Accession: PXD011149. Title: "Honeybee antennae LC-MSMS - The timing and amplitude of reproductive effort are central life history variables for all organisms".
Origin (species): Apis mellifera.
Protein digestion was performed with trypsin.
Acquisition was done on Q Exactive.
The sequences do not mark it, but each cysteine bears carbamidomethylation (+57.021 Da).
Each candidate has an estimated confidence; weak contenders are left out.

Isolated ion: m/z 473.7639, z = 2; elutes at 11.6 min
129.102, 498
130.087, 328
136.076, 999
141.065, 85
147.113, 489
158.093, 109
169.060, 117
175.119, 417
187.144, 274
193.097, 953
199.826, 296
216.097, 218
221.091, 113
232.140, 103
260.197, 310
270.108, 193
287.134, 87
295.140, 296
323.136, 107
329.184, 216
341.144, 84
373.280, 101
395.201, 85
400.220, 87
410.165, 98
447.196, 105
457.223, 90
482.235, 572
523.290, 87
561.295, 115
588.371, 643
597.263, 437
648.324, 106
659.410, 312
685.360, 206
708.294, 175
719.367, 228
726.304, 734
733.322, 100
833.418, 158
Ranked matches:
1. EGTASQIIK | near certain
Elemental formula: C40H71N11O15
Calculated monoisotopic mass: 945.5131 Da
Error: +0.1 ppm
Bond coverage: 5 of 8
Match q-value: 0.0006
Taxon: Apis mellifera
Peak identities: 147.11: y1, 260.20: y2, 373.28: y3, 588.37: y5, 659.41: y6, 129.10: y1-H2O, 130.09: y1-NH3, 169.06: b2-H2O, 270.11: b3-H2O, 341.14: b4-H2O, 287.13: int. ASQ, 329.18: int. SQI, 400.22: int. ASQI
Looks chimeric with: GYEDSYGR/2 at m/z 473.70, with 175.12: y1, 221.09: b2, 232.14: y2, 395.20: y3, 482.24: y4, 597.26: y5, 726.30: y6